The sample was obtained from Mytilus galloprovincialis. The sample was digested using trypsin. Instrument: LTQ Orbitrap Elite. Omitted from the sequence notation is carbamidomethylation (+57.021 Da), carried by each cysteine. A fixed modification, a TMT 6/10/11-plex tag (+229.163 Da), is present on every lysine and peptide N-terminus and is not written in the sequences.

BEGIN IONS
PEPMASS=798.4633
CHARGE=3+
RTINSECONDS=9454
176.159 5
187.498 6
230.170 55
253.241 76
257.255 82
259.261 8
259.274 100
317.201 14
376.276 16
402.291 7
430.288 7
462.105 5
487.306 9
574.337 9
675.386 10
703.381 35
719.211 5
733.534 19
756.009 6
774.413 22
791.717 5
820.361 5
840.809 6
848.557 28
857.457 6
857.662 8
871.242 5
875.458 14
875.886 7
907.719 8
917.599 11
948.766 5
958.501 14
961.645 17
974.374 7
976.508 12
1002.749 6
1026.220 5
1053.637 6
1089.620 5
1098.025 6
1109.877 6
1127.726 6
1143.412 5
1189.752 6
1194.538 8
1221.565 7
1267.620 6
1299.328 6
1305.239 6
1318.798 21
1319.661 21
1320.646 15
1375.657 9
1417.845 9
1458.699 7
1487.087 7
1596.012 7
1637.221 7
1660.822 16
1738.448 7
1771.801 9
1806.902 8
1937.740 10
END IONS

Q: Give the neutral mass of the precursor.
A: The m/z less the proton mass (1.00728), all multiplied by 3, is 2392.368 Da.

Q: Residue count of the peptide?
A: 16 residues.

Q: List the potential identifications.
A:
1. SIGSEATTVEDIIDKK	near certain

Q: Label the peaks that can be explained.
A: y1 at 376.276; y2 at 733.534; y3 at 848.557; y4 at 961.645; y6 at 1189.752; y7 at 1318.798; y8 at 1417.845; b1 at 317.201; b2 at 430.288; b3 at 487.306; b4 at 574.337; b5 at 703.381; b6 at 774.413; b7 at 875.458; b8 at 976.508; b11 at 1319.661; b14 at 1660.822; b7-H2O at 857.457; b8-H2O at 958.501; a2 at 402.291; a5 at 675.386; tag ion at 230.170

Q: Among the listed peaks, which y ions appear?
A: y1, y2, y3, y4, y6, y7 and y8.